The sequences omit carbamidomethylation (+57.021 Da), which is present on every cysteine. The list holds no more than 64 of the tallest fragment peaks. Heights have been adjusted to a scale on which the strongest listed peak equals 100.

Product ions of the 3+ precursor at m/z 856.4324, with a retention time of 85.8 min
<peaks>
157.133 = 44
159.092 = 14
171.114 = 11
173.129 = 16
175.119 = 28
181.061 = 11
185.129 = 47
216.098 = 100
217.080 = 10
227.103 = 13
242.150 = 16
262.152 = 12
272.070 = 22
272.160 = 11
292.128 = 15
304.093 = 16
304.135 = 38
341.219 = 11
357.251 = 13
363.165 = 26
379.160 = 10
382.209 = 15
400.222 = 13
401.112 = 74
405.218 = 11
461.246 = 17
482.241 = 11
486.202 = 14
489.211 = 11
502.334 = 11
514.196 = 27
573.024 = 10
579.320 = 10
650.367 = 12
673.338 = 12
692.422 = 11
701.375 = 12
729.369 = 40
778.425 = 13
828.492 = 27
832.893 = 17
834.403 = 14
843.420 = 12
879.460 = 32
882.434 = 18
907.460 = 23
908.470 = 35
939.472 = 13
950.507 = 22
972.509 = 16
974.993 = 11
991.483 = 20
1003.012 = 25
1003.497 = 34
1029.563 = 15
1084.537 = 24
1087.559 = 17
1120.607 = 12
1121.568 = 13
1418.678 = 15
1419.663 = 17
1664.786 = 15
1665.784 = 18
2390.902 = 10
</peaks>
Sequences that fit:
1) LASQYGALVFVDESHATGFLGATGR (0.99)
Calculated mass: 2566.2816 Da
Precursor mass error: -2.4 ppm
Matched intensity: 35%
Bond coverage: 13 of 24
Source protein: 2-amino-3-ketobutyrate coenzyme A ligase, mitochondrial (GCAT, Q0P5L8)
Position in protein: 220-244
Taxon: Bos taurus
Neutral mass: 2566.275 Da
Interpreted peaks:
<peaks>
157.133 = 44 (a2)
159.092 = 14 (none)
171.114 = 11 (none)
173.129 = 16 (none)
175.119 = 28 (y1)
181.061 = 11 (none)
185.129 = 47 (b2)
216.098 = 100 (none)
217.080 = 10 (none)
227.103 = 13 (none)
242.150 = 16 (GAL internal)
262.152 = 12 (none)
272.070 = 22 (none)
272.160 = 11 (b3)
292.128 = 15 (YGA internal)
304.093 = 16 (none)
304.135 = 38 (none)
341.219 = 11 (GALV internal)
357.251 = 13 (none)
363.165 = 26 (none)
379.160 = 10 (SQY internal)
382.209 = 15 (b4-H2O)
400.222 = 13 (b4)
401.112 = 74 (none)
405.218 = 11 (none)
461.246 = 17 (y5)
482.241 = 11 (none)
486.202 = 14 (none)
489.211 = 11 (none)
502.334 = 11 (none)
514.196 = 27 (none)
573.024 = 10 (none)
579.320 = 10 (none)
650.367 = 12 (none)
673.338 = 12 (b7-H2O)
692.422 = 11 (none)
701.375 = 12 (none)
729.369 = 40 (none)
778.425 = 13 (y8)
828.492 = 27 (none)
832.893 = 17 (y16++)
834.403 = 14 (none)
843.420 = 12 (none)
879.460 = 32 (y9)
882.434 = 18 (y17++)
907.460 = 23 (none)
908.470 = 35 (none)
939.472 = 13 (none)
950.507 = 22 (y10)
972.509 = 16 (none)
974.993 = 11 (none)
991.483 = 20 (none)
1003.012 = 25 (y20++)
1003.497 = 34 (none)
1029.563 = 15 (none)
1084.537 = 24 (y21++)
1087.559 = 17 (y11)
1120.607 = 12 (none)
1121.568 = 13 (none)
1418.678 = 15 (y14)
1419.663 = 17 (none)
1664.786 = 15 (y16)
1665.784 = 18 (y16 13C)
2390.902 = 10 (none)
</peaks>

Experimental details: Sample organism: Bos taurus. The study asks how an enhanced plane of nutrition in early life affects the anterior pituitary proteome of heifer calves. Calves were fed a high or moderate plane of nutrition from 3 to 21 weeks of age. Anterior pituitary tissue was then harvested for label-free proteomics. Recorded for this sample: material: anterior pituitary; time: 21 weeks of age. Cleavage enzyme: trypsin. For these measurements the instrument was Q Exactive HF and fragmentation was done by HCD.